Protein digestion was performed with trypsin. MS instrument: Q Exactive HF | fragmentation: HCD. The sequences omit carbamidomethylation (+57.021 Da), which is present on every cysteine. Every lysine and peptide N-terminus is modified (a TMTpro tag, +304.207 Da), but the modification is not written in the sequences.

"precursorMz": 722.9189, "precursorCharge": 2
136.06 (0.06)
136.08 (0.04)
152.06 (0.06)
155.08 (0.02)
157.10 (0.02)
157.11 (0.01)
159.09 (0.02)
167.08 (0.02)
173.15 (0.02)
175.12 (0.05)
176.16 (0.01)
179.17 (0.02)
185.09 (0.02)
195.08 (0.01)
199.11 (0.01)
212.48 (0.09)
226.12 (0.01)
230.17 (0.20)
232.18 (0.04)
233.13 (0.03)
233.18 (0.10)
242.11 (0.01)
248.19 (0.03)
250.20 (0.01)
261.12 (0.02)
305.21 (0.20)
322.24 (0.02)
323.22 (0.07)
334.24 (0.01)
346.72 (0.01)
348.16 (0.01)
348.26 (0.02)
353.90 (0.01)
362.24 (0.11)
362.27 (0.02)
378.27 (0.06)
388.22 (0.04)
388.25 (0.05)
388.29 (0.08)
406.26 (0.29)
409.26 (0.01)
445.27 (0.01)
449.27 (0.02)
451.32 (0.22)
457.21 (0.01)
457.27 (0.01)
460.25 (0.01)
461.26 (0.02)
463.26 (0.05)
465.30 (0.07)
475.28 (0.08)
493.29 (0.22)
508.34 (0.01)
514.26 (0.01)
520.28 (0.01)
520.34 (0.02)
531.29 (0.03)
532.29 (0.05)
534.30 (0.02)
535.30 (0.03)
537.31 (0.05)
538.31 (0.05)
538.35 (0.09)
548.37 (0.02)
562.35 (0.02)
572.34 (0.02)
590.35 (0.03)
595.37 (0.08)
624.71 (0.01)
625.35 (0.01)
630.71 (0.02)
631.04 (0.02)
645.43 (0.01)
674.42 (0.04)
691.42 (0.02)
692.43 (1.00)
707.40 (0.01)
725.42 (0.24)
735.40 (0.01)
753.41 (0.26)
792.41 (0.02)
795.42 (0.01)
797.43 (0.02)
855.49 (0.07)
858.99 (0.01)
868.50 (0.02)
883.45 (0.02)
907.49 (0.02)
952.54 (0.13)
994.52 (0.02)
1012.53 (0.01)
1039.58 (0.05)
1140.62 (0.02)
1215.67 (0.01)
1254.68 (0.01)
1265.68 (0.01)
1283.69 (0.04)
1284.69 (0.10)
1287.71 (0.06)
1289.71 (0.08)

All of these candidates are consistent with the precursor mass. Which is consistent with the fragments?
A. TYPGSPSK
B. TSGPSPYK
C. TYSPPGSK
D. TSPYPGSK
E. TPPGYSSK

D - TSPYPGSK. A count of matched b and y ions gives 7 for A, 7 for B, 11 for C, 14 for D and 7 for E.

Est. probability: 99%
Interpreted peaks:
- Y immonium, 136.08
- int. PG, 155.08
- int. SP-CO, 157.10
- int. SP-H2O, 167.08
- int. SP, 185.09
- int. PY-CO, 233.13
- int. PGS, 242.11
- int. PY, 261.12
- tag ion, 305.21
- y4++, 346.72
- int. SPY, 348.16
- a1, 378.27
- b1, 406.26
- y1, 451.32
- a2, 465.30
- b2-H2O, 475.28
- b2, 493.29
- y2-H2O, 520.34
- y2, 538.35
- a3, 562.35
- b3-H2O, 572.34
- b3, 590.35
- y3, 595.37
- y4-H2O, 674.42
- y4, 692.43
- a4, 725.42
- b4-H2O, 735.40
- b4, 753.41
- y5, 855.49
- b6, 907.49
- y6, 952.54
- b7, 994.52
- y7, 1039.58